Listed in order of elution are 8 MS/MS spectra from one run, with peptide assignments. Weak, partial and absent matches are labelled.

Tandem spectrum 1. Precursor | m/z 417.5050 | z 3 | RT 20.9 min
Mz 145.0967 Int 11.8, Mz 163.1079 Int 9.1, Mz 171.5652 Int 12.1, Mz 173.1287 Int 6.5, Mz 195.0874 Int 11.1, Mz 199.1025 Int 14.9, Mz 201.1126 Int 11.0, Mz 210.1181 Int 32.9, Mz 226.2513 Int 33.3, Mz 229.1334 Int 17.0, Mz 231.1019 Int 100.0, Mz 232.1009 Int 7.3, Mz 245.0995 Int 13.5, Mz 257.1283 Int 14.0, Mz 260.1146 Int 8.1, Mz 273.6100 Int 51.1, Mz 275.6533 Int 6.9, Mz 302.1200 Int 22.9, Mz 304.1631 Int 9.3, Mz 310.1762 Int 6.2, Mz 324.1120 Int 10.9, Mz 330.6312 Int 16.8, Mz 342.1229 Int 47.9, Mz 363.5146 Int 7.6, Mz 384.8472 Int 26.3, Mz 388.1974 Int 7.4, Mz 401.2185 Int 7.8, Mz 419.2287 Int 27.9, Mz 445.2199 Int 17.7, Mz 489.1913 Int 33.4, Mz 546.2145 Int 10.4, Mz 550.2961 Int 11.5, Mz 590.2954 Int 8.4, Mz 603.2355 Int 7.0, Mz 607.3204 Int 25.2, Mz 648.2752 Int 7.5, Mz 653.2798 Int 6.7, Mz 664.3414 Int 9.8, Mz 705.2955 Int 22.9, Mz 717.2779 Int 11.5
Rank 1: unknown

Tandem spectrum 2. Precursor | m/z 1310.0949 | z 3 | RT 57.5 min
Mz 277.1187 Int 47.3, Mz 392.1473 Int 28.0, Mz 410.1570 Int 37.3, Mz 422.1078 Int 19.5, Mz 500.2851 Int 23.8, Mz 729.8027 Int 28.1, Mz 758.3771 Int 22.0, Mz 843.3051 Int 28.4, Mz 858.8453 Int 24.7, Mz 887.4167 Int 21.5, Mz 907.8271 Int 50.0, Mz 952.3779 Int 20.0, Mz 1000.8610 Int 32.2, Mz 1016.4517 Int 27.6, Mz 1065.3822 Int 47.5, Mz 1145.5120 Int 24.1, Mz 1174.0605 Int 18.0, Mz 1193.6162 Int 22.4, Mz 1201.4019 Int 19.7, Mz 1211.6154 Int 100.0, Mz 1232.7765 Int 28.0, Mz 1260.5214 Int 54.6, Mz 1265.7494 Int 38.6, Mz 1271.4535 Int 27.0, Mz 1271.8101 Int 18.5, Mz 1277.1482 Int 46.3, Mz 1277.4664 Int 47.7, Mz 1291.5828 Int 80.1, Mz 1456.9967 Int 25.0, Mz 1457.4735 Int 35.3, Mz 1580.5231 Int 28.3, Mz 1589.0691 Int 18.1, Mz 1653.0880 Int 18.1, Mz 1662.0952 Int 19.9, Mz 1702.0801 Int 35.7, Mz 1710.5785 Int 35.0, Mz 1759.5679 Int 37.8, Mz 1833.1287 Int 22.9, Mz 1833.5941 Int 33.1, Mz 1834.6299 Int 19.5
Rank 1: KKQDEEEEEDS[Phospho]EEEGEEGS[Phospho]EEDGEDMDEDFED picked at isotope +1
Probability: 0.99
Could also be: -
Elemental formula: C146H213N35O86P2S | Calculated mass: 3926.2566 Da | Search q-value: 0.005 | Protein match: Peter Pan-like protein (PPAN, Q9ASU7) | Organism: Arabidopsis thaliana
Ion assignments:
| m/z | ion |
|---|---|
| 277.1187 | int. FE |
| 392.1473 | y3-H2O |
| 410.1570 | y3 |
| 500.2851 | b4 |
| 729.8027 | b12-H3PO4++ |
| 758.3771 | b6 |
| 843.3051 | b13++ |
| 858.8453 | b14-H3PO4++ |
| 887.4167 | b7 |
| 907.8271 | b14++ |
| 1000.8610 | b16++ |
| 1016.4517 | b8 |
| 1065.3822 | b17++ |
| 1145.5120 | b9 |
| 1201.4019 | y10 |
| 1260.5214 | b10 |
| 1456.9967 | b24++ |
| 1653.0880 | b28-H3PO4++ |
| 1702.0801 | b28++ |
| 1710.5785 | b29-H3PO4++ |
| 1759.5679 | b29++ |
| 1833.1287 | b30++ |

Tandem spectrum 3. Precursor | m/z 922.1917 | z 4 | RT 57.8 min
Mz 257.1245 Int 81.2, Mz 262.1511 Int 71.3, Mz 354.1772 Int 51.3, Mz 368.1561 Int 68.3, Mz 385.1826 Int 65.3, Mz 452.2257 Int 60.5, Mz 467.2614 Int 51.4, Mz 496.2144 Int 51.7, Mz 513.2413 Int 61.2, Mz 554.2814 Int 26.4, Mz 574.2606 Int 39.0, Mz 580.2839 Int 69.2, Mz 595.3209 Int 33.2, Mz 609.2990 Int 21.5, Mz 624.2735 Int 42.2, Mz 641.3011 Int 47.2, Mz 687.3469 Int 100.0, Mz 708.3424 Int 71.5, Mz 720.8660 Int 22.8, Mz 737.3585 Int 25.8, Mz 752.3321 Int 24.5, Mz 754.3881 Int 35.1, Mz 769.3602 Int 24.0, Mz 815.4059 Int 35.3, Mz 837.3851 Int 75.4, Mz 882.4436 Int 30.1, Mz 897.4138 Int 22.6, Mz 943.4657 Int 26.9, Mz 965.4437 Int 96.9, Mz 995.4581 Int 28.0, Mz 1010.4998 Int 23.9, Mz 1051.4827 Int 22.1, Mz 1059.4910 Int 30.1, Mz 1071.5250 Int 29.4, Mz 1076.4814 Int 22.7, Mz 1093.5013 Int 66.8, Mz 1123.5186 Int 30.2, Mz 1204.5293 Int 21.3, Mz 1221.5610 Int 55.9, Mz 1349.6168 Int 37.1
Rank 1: GYPQQIQQQQQLQQQQQQQQQQQEQQW[Trp->Kynurenin]SR
Probability: 0.90
Could also be: -
Elemental formula: C152H237N53O55 | Calculated mass: 3684.7378 Da | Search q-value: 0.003
Ion assignments:
| m/z | ion |
|---|---|
| 257.1245 | int. QQ |
| 262.1511 | y2 |
| 354.1772 | int. PQQ |
| 385.1826 | int. QQQ |
| 452.2257 | y3 |
| 467.2614 | int. PQQI |
| 513.2413 | int. QQQQ |
| 574.2606 | b5 |
| 580.2839 | y4 |
| 595.3209 | int. PQQIQ |
| 687.3469 | b6 |
| 708.3424 | y5 |
| 815.4059 | b7 |
| 837.3851 | y6 |
| 943.4657 | b8 |
| 965.4437 | y7 |
| 995.4581 | y15++ |
| 1059.4910 | y16++ |
| 1071.5250 | b9 |
| 1076.4814 | y8-NH3 |
| 1093.5013 | y8 |
| 1123.5186 | y17++ |
| 1204.5293 | y9-NH3 |
| 1221.5610 | y9 |
| 1349.6168 | y10 |

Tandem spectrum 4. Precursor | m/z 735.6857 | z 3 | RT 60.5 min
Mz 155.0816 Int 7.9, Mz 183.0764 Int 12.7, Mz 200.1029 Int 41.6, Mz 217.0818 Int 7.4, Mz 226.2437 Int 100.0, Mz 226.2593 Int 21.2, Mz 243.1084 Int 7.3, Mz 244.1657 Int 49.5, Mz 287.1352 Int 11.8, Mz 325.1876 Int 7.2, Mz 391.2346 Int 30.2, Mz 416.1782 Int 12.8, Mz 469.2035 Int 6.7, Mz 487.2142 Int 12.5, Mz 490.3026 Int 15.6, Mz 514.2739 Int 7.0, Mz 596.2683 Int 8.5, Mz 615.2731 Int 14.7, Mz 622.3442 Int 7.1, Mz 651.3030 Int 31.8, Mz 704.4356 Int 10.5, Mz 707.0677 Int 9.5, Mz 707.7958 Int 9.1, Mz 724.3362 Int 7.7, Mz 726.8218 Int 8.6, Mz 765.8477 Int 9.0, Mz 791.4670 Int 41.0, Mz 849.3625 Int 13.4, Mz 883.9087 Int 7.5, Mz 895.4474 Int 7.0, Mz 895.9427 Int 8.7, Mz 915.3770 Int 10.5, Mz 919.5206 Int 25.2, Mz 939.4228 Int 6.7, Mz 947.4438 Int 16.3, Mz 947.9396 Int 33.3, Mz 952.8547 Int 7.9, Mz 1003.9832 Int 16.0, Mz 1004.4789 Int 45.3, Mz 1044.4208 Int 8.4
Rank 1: GAASEAQN[Deamidated]GGAENQQSTIVFPK
Probability: 0.90
Could also be: -
Elemental formula: C92H145N27O36 | Calculated mass: 2204.0346 Da | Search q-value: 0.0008
Ion assignments:
| m/z | ion |
|---|---|
| 200.1029 | b3 |
| 217.0818 | int. SE |
| 243.1084 | int. NQ |
| 244.1657 | y2 |
| 287.1352 | b4 |
| 391.2346 | y3 |
| 416.1782 | b5 |
| 469.2035 | b6-H2O |
| 487.2142 | b6 |
| 490.3026 | y4 |
| 615.2731 | b7 |
| 704.4356 | y6 |
| 791.4670 | y7 |
| 895.4474 | y17++ |
| 895.9427 | y17++ M+1 |
| 915.3770 | b11 |
| 919.5206 | y8 |
| 1044.4208 | b12 |

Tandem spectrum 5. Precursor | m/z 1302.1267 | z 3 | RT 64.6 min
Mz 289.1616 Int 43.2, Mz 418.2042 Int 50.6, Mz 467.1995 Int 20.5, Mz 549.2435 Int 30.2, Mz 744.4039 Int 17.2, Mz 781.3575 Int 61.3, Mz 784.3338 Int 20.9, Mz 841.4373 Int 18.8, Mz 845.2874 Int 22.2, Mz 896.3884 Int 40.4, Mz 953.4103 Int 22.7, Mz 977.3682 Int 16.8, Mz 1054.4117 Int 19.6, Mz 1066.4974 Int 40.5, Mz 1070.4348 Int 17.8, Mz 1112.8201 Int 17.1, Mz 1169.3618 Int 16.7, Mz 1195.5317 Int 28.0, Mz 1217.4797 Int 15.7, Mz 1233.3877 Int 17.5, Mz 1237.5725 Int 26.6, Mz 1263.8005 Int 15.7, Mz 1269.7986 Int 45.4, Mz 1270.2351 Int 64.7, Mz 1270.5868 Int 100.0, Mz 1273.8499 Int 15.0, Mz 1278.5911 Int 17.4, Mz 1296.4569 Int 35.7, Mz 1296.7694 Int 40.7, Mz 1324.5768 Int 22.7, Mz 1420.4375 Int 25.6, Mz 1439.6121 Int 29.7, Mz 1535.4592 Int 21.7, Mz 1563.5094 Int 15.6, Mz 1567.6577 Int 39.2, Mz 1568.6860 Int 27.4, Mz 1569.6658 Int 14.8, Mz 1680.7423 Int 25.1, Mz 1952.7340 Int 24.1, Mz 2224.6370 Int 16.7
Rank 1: SGGGHAGSGLN[Deamidated]GIEEDGALDNDDDDDDDDDDS[Phospho]EMENR
Probability: 0.90
Could also be: -
Elemental formula: C144H215N44O80PS | Calculated mass: 3903.3566 Da | Protein match: BZIP protein, putative; 48652-45869 (At1g52320, Q9C824) | Organism: Arabidopsis thaliana
Ion assignments:
| m/z | ion |
|---|---|
| 289.1616 | y2 |
| 418.2042 | y3 |
| 467.1995 | b6 |
| 549.2435 | y4 |
| 781.3575 | b10 |
| 784.3338 | b18++ |
| 845.2874 | y6 |
| 896.3884 | b11 |
| 953.4103 | b12 |
| 977.3682 | y8-H3PO4 |
| 1066.4974 | b13 |
| 1070.4348 | b23++ |
| 1112.8201 | y18++ |
| 1169.3618 | y19++ |
| 1195.5317 | b14 |
| 1233.3877 | y21++ |
| 1296.4569 | precursor-NH3+++ |
| 1324.5768 | b15 |
| 1420.4375 | y11 |
| 1439.6121 | b16 |
| 1535.4592 | y12 |
| 1567.6577 | b18 |
| 1680.7423 | b19 |
| 2224.6370 | y18 |

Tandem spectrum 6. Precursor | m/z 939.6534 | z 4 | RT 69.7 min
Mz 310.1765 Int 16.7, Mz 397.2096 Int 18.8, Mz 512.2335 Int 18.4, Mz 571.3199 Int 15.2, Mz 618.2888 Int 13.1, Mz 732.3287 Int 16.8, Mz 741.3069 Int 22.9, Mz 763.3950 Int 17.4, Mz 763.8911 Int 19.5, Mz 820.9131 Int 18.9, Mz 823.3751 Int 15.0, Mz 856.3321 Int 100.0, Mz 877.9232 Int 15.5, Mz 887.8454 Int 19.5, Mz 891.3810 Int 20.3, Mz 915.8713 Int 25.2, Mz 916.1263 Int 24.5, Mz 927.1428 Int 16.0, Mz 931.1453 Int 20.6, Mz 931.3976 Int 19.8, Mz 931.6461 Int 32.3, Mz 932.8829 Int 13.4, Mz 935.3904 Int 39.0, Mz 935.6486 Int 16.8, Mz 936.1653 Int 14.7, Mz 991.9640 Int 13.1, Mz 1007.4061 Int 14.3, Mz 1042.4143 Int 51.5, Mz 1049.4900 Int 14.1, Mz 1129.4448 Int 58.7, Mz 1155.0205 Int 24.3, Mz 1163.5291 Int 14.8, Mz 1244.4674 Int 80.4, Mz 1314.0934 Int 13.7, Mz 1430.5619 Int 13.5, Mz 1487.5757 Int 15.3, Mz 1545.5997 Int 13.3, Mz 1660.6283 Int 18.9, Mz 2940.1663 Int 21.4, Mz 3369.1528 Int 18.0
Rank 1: EANKKPPLAQGGYGNN[Deamidated]NNNNNGGWDSWDNDDSYK picked at isotope +1
Probability: 0.35
Could also be: EANKKPPLAQGGYGN[Deamidated]NNNNNNGGWDSWDNDDSYK picked at isotope +1 0.25; EANKKPPLAQGGYGNNN[Deamidated]NNNNGGWDSWDNDDSYK picked at isotope +1 0.15; EANKKPPLAQ[Deamidated]GGYGNNNNNNNGGWDSWDNDDSYK picked at isotope +1 0.05; something else 0.20
Ion assignments (best match):
| m/z | ion |
|---|---|
| 310.1765 | y2 |
| 397.2096 | y3 |
| 512.2335 | y4 |
| 571.3199 | b5 |
| 741.3069 | y6 |
| 763.3950 | b15++ |
| 763.8911 | b15++ M+1 |
| 820.9131 | b16++ |
| 856.3321 | y7 |
| 877.9232 | b17++ |
| 991.9640 | b19++ |
| 1042.4143 | y8 |
| 1129.4448 | y9 |
| 1244.4674 | y10 |
| 1430.5619 | y11 |
| 1487.5757 | y12 |

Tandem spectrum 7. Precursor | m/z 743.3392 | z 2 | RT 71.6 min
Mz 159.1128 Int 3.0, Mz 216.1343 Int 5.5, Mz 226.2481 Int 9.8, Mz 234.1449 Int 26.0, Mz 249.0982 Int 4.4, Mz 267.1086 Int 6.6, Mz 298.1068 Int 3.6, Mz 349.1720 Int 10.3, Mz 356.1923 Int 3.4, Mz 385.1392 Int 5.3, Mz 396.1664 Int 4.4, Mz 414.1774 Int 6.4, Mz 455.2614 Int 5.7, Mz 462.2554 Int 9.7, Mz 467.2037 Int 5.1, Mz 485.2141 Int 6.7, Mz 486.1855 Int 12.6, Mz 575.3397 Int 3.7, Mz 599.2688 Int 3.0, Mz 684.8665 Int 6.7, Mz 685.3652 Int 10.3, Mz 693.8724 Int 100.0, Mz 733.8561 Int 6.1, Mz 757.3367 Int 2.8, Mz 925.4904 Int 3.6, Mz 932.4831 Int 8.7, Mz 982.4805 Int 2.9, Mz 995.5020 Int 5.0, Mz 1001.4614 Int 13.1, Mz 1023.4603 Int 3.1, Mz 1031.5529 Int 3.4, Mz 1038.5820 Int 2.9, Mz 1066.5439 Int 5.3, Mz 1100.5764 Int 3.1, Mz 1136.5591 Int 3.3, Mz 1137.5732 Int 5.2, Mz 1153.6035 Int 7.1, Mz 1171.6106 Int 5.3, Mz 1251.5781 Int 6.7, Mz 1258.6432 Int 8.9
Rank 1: EHFAPFGTITSC[Trioxidation]K
Probability: 0.90
Could also be: -
Elemental formula: C65H96N16O22S | Calculated mass: 1484.6606 Da | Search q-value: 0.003
Ion assignments:
| m/z | ion |
|---|---|
| 249.0982 | b2-H2O |
| 267.1086 | b2 |
| 298.1068 | y2 |
| 385.1392 | y3 |
| 396.1664 | b3-H2O |
| 414.1774 | b3 |
| 467.2037 | b4-H2O |
| 485.2141 | b4 |
| 486.1855 | y4 |
| 599.2688 | y5 |
| 757.3367 | y7 |
| 982.4805 | b9-H2O |
| 1001.4614 | y9 |

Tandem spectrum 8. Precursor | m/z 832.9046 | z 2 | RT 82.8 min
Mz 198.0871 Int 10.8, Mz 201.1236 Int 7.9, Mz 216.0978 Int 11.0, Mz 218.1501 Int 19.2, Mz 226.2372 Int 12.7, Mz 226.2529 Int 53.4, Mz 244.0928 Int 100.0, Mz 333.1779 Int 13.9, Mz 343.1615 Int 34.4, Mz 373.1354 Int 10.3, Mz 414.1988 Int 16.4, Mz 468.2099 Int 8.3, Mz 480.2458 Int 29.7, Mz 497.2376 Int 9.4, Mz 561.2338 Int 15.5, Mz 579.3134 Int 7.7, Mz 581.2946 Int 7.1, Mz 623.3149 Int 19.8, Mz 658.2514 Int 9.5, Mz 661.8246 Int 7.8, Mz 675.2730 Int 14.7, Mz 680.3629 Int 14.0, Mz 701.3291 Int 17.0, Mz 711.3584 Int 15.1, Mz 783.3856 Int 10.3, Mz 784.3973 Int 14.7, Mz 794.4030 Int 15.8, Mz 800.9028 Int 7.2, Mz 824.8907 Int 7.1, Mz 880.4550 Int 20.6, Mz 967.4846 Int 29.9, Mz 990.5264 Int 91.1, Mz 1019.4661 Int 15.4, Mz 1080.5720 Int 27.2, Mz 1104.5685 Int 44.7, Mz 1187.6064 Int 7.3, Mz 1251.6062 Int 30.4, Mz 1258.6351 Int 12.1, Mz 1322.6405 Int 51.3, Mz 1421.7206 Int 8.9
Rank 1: N[Deamidated]QVAM[Oxidation]NPVNTVFDAK
Probability: 0.90
Could also be: NQ[Deamidated]VAM[Oxidation]NPVNTVFDAK 0.05
Elemental formula: C71H113N19O25S | Calculated mass: 1663.7876 Da | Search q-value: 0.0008
Ion assignments (best match):
| m/z | ion |
|---|---|
| 201.1236 | y2-NH3 |
| 216.0978 | a2 |
| 218.1501 | y2 |
| 244.0928 | b2 |
| 333.1779 | y3 |
| 343.1615 | b3 |
| 414.1988 | b4 |
| 480.2458 | y4 |
| 497.2376 | b5-CH4SO |
| 561.2338 | b5 |
| 579.3134 | y5 |
| 658.2514 | b6-NH3 |
| 661.8246 | y12++ |
| 675.2730 | b6 |
| 680.3629 | y6 |
| 711.3584 | y13++ |
| 794.4030 | y7 |
| 800.9028 | precursor-CH4SO++ |
| 990.5264 | y9 |
| 1104.5685 | y10 |
| 1187.6064 | y11-CH4SO |
| 1251.6062 | y11 |
| 1258.6351 | y12-CH4SO |
| 1322.6405 | y12 |
| 1421.7206 | y13 |

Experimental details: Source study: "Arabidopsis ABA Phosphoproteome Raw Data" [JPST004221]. Sample from Arabidopsis thaliana. The study tracks how the Arabidopsis phosphoproteome responds to abscisic acid over time in shoots and roots. Two-week-old wild-type Col-0 seedlings were treated with 50 µM ABA for 0, 15, 30 and 90 min, with three independent biological replicates per condition. Phosphopeptides enriched by HAMMOC (hydroxy acid-modified metal oxide chromatography); label-free quantification by data-dependent acquisition on a Q Exactive. The sample: strain: Col-0; genotype: wild type; material: root; treatment: abscisic acid (ABA); dose: 50 µM; time: 0 min; extract: phosphopeptide enrichment (HAMMOC). Digestion was done with trypsin. These are HCD spectra acquired on Q Exactive.